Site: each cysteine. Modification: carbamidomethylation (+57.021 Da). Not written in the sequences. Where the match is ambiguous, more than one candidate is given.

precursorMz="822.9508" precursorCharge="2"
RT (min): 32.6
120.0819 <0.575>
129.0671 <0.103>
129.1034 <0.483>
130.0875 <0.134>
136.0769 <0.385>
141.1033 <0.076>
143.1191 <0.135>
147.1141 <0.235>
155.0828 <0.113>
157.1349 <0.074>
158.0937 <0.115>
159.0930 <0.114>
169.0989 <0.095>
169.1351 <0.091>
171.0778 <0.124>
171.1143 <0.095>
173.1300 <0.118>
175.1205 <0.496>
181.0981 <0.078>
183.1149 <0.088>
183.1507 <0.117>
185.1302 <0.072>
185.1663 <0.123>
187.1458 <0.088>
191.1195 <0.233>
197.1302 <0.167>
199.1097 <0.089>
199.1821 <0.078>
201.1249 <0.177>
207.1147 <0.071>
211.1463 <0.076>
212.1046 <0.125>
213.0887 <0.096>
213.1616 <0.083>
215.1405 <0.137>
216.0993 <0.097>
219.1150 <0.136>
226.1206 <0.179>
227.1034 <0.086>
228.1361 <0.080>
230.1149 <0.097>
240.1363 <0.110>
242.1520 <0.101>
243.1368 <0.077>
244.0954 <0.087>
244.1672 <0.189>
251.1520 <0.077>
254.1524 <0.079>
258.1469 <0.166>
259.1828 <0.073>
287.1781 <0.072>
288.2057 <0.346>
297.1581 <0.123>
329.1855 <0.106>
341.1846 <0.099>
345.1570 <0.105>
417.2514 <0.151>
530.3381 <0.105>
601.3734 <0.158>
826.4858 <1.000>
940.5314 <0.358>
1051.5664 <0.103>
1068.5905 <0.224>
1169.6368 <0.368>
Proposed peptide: AFSGLTQNPQAIELR
Estimated probability: 99%
Runners-up: nothing close
Modifications: none | Calculated mass: 1643.8631 Da | Intensity explained: 59% | Bond coverage: 10 of 14 | Neutral mass: 1643.887 Da
Peaks accounted for: 175.12 -> y1, 288.21 -> y2, 417.25 -> y3, 530.34 -> y4, 601.37 -> y5, 826.49 -> y7, 940.53 -> y8, 1068.59 -> y9, 1169.64 -> y10, 219.12 -> b2, 158.09 -> y1-NH3, 1051.57 -> y9-NH3, 345.16 -> b4-H2O, 191.12 -> a2, 143.12 -> int(GL-CO), 157.13 -> int(AI-CO), 171.11 -> int(GL), 185.13 -> int(AI), 187.15 -> int(LT-CO), 197.13 -> int(LT-H2O), 212.10 -> int(NP), 215.14 -> int(LT), 226.12 -> int(PQ), 230.11 -> int(TQ), 240.14 -> int(SGL-H2O), 243.14 -> int(IE), 258.15 -> int(SGL), 297.16 -> int(PQA), 120.08 -> imm(F)

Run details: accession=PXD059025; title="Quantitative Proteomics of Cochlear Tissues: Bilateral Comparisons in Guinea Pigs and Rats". Organisms in this study: Rattus norvegicus and Cavia porcellus. The sample: run type: fraction series; material: cochlea (whole tissue); health: healthy; extract: SDS-PAGE in-gel trypsin digest; fraction: gel slice 2. Enzyme: trypsin. Data were collected with HCD fragmentation on Q Exactive.